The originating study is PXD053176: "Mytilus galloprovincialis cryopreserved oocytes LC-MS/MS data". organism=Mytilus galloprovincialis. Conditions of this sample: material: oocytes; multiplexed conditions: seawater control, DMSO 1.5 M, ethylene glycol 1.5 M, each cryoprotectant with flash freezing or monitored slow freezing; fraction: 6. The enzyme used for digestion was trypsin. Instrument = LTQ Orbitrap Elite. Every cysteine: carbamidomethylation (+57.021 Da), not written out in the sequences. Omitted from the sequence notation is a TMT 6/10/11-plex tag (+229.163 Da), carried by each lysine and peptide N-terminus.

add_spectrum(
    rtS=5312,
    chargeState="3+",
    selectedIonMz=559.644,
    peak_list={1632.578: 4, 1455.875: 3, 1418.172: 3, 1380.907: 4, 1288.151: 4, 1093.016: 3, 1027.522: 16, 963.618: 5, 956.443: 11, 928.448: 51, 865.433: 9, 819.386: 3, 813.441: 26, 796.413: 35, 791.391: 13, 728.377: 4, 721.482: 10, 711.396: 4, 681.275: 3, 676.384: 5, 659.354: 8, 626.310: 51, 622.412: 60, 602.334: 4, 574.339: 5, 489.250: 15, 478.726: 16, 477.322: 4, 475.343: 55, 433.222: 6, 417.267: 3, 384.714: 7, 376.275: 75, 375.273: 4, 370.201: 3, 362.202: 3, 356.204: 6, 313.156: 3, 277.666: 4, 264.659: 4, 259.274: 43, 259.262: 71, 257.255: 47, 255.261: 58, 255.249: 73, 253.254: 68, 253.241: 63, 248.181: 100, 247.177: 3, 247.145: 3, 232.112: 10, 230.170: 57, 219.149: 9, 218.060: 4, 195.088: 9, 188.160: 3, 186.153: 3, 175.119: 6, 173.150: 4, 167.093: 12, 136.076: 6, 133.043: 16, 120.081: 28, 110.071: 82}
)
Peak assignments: {"376.275": "y1 +K", "475.343": "y2 +V", "622.412": "y3 +F", "721.482": "y4 +V", "626.310": "b4", "370.201": "b5^2 +L", "796.413": "b6 +G", "956.443": "b7 +C", "478.726": "b7^2", "928.448": "a7", "110.071": "Imm-H", "120.081": "Imm-F", "133.043": "Imm-C(cam)", "230.170": "whole tag"}
Best hit: HGSDLGCVFVK [99%]
Molecular formula: C69[13C]8H123N17[15N]2O20S; Monoisotopic mass: 1675.9122 Da; Backbone bonds with an ion: 7 of 10; Protein match: CD164 antigen (MGAL_10B018942, A0A8B6H0I2); Residues: 29-39; Species: Mytilus galloprovincialis; Precursor neutral mass: 1675.910 Da